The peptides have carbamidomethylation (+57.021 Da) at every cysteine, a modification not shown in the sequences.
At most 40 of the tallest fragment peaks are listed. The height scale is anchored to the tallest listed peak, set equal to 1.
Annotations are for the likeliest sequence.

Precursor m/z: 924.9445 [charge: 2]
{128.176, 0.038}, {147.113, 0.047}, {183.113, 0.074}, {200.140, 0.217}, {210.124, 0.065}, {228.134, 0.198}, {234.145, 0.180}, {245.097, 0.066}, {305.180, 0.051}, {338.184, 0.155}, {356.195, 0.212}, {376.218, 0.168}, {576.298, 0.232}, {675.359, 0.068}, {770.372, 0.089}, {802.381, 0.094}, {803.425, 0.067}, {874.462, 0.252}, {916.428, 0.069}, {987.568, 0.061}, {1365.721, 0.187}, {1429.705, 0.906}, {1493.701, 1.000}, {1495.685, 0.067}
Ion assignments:
mz,ion
147.113,y1 +K
234.145,y2 +S
305.180,y3 +A
376.218,y4 +A
576.298,y6 +AE
803.425,y8 +QV
874.462,y9 +A
1493.701,y14
228.134,b2 +QV
356.195,b3 +Q
1429.705,y14-CH4SO
802.381,y15-H2O²⁺
210.124,b2-H2O
338.184,b3-H2O
200.140,a2
916.428,precursor-NH3²⁺
245.097,internal-PM(+15.99)
Likeliest peptide: QVQPM(+15.99)M(+15.99)DLAQVAEAASK
Chance of being right: 99%
Next best: -
Modifications: oxidation on M5 and oxidation on M6
Elemental formula: C76H129N21O28S2
Mass error: -0.7 ppm
Intensity explained: 87%
Backbone bonds with an ion: 9 of 16
Organism: Trichoplusia ni
Observed mass: 1847.874 Da

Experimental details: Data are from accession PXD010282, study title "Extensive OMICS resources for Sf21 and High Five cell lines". Species in the dataset: Spodoptera frugiperda and Trichoplusia ni. Sample conditions: strain: High Five; material: cells; extract: tryptic peptides, high pH reversed-phase prefractionated; method: MaxQuant Andromeda peak list, HCD FTMS. Digestion of the proteins employed trypsin. Peaks come from MaxQuant's processed lists, in which most multiply charged fragments are given as 1+.